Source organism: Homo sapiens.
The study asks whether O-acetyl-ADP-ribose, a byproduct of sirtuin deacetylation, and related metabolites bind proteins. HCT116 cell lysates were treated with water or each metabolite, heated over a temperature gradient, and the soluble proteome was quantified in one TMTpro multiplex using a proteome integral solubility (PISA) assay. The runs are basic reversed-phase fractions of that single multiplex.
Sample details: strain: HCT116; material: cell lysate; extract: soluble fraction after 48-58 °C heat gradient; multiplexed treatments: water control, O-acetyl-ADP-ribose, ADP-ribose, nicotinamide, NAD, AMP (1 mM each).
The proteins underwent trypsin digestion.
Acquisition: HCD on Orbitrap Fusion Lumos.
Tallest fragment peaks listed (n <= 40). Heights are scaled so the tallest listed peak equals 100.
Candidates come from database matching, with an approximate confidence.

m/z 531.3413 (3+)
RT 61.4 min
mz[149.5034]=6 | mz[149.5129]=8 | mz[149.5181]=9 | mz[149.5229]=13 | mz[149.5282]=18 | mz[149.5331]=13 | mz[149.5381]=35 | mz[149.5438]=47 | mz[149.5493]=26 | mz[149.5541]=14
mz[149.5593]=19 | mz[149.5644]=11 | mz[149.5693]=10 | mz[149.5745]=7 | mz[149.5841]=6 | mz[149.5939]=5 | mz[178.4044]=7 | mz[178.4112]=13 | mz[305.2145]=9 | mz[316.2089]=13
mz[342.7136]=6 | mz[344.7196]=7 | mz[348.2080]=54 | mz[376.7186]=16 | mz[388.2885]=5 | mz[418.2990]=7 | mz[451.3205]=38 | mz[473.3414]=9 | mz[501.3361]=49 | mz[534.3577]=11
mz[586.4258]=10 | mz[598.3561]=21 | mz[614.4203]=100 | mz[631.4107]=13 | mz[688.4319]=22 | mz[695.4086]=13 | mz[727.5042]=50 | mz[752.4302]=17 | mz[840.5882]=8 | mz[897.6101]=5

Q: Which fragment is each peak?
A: 614.4203 is b3, 348.2080 is y3^2, 727.5042 is b4, 501.3361 is b2, 451.3205 is y1, 688.4319 is y4-CH4SO, 598.3561 is y2, 752.4302 is y4, 376.7186 is y4^2, 631.4107 is y3-CH4SO, 316.2089 is y3-CH4SO^2, 695.4086 is y3, 534.3577 is y2-CH4SO, 586.4258 is a3, 473.3414 is a2, 305.2145 is whole tag, 840.5882 is b5, 344.7196 is y4-CH4SO^2, 897.6101 is b6

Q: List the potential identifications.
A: {"[+304.2071]-PVIILGPM[+15.9949]K[+304.2071]": "99%"}

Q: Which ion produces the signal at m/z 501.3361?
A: The peak at m/z 501.3361 belongs to b2, i.e. the first 2 residues (PV), charge 1+.

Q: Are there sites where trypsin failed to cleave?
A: No site was missed.